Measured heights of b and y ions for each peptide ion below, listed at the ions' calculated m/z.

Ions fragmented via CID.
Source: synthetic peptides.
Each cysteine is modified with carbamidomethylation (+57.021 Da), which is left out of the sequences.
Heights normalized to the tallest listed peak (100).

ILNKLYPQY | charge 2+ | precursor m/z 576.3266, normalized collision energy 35
[182.081:2] (y(1))
[227.175:7] (b(2))
[235.160:1] (b(4)++)
[310.140:3] (y(2))
[341.218:2] (b(3))
[373.234:1] (b(6)++)
[406.221:1] (y(6)++)
[407.193:88] (y(3))
[421.760:1] (b(7)++)
[463.243:1] (y(7)++)
[469.313:8] (b(4))
[485.790:30] (b(8)++)
[519.785:2] (y(8)++)
[570.256:10] (y(4))
[582.397:4] (b(5))
[683.340:2] (y(5))
[745.461:100] (b(6))
[811.435:2] (y(6))
[842.513:3] (b(7))
[925.478:24] (y(7))
[970.572:9] (b(8))
[1038.562:2] (y(8))

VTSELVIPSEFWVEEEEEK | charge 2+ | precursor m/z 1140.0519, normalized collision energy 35
[405.198:1] (y(3))
[417.198:1] (b(4))
[530.282:4] (b(5))
[534.241:1] (y(4))
[612.775:1] (y(9)++)
[629.350:10] (b(6))
[663.283:1] (y(5))
[742.435:16] (b(7))
[769.338:1] (y(12)++)
[792.326:2] (y(6))
[825.880:1] (y(13)++)
[839.487:1] (b(8))
[875.415:1] (y(14)++)
[891.394:2] (y(7))
[926.519:1] (b(9))
[1055.562:1] (b(10))
[1077.474:3] (y(8))
[1090.518:1] (y(18)++)
[1202.630:1] (b(11))
[1224.542:3] (y(9))
[1353.584:1] (y(10))
[1388.710:1] (b(12))
[1440.617:2] (y(11))
[1487.778:1] (b(13))
[1537.669:100] (y(12))
[1616.821:1] (b(14))
[1650.753:21] (y(13))
[1745.863:1] (b(15))
[1749.822:4] (y(14))
[1862.906:1] (y(15))
[1874.906:1] (b(16))
[1991.948:1] (y(16))

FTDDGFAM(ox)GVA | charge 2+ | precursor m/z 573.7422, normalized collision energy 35
[189.123:1] (y(2))
[246.145:2] (y(3))
[249.123:2] (b(2))
[364.150:3] (b(3))
[393.180:7] (y(4))
[464.217:78] (y(5))
[479.177:11] (b(4))
[536.199:3] (b(5))
[611.286:3] (y(6))
[668.307:3] (y(7))
[683.267:100] (b(6))
[754.304:8] (b(7))
[783.334:2] (y(8))
[898.361:1] (y(9))
[901.340:9] (b(8))
[958.361:16] (b(9))
[999.409:1] (y(10))
[1057.430:5] (b(10))

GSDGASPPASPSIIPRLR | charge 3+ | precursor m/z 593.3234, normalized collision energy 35
[175.119:1] (y(1))
[260.088:1] (b(3))
[271.182:1] (y(4)++)
[288.203:1] (y(2))
[317.109:1] (b(4))
[327.724:1] (y(5)++)
[384.266:1] (y(6)++)
[388.146:8] (b(5))
[444.304:1] (y(3))
[475.178:12] (b(6))
[476.309:4] (y(8)++)
[519.825:2] (y(9)++)
[541.357:1] (y(4))
[555.343:2] (y(10)++)
[572.231:4] (b(7))
[603.870:6] (y(11)++)
[652.396:100] (y(12)++)
[695.912:70] (y(13)++)
[731.430:6] (y(14)++)
[740.321:1] (b(9))
[759.941:5] (y(15)++)
[767.525:1] (y(6))
[802.426:1] (b(17)++)
[817.455:3] (y(16)++)
[827.353:1] (b(10))
[854.557:2] (y(7))
[924.406:1] (b(11))
[951.610:1] (y(8))
[1011.438:1] (b(12))
[1038.642:1] (y(9))
[1124.522:1] (b(13))
[1206.732:1] (y(11))

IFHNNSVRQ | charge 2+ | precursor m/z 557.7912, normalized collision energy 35
[261.160:1] (b(2))
[302.164:1] (y(5)++)
[303.178:5] (y(2))
[359.186:1] (y(6)++)
[398.219:9] (b(3))
[402.246:2] (y(3))
[427.715:100] (y(7)++)
[484.757:9] (b(8)++)
[489.278:5] (y(4))
[501.249:18] (y(8)++)
[512.262:6] (b(4))
[603.321:10] (y(5))
[626.305:2] (b(5))
[713.337:1] (b(6))
[717.364:25] (y(6))
[812.405:3] (b(7))
[854.423:11] (y(7))
[968.506:1] (b(8))
[1001.491:1] (y(8))

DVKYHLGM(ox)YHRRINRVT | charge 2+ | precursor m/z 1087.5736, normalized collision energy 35
[343.198:1] (b(3))
[375.235:5] (y(3))
[480.734:1] (b(8)++)
[489.278:2] (y(4))
[506.261:1] (b(4))
[526.315:1] (y(8)++)
[562.266:1] (b(9)++)
[602.362:3] (y(5))
[643.320:2] (b(5))
[681.365:1] (y(10)++)
[708.846:1] (b(11)++)
[709.875:1] (y(11)++)
[756.404:5] (b(6))
[758.463:10] (y(6))
[766.417:2] (y(12)++)
[786.896:1] (b(12)++)
[813.425:3] (b(7))
[834.947:2] (y(13)++)
[900.460:3] (b(14)++)
[914.564:2] (y(7))
[916.478:6] (y(14)++)
[960.461:2] (b(8))
[978.510:9] (b(15)++)
[980.526:9] (y(15)++)
[1028.045:31] (b(16)++)
[1030.060:100] (y(16)++)
[1051.623:9] (y(8))
[1123.524:2] (b(9))
[1214.687:4] (y(9))
[1260.583:2] (b(10))
[1361.722:1] (y(10))
[1416.684:4] (b(11))
[1418.743:2] (y(11))
[1531.827:1] (y(12))
[1572.785:2] (b(12))
[1668.886:1] (y(13))
[1685.869:2] (b(13))
[1799.912:5] (b(14))

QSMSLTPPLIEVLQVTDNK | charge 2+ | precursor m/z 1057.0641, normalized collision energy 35
[347.138:1] (b(3))
[376.183:1] (y(3))
[434.170:1] (b(4))
[477.230:4] (y(4))
[523.280:1] (y(9)++)
[547.254:1] (b(5))
[576.299:3] (y(5))
[636.364:1] (y(11)++)
[648.302:5] (b(6))
[704.357:4] (y(6))
[733.417:18] (y(13)++)
[745.355:1] (b(7))
[817.441:5] (y(7))
[840.483:1] (y(15)++)
[842.408:1] (b(8))
[916.510:3] (y(8))
[949.519:3] (y(17)++)
[955.492:2] (b(9))
[1045.552:7] (y(9))
[1068.576:1] (b(10))
[1158.636:4] (y(10))
[1197.618:2] (b(11))
[1271.721:1] (y(11))
[1296.687:1] (b(12))
[1368.773:4] (y(12))
[1409.771:1] (b(13))
[1465.826:100] (y(13))
[1537.829:1] (b(14))
[1566.874:16] (y(14))
[1636.898:2] (b(15))
[1679.958:2] (y(15))
[1737.946:1] (b(16))
[1766.990:3] (y(16))
[1852.973:2] (b(17))
[1898.030:1] (y(17))
[1967.015:1] (b(18))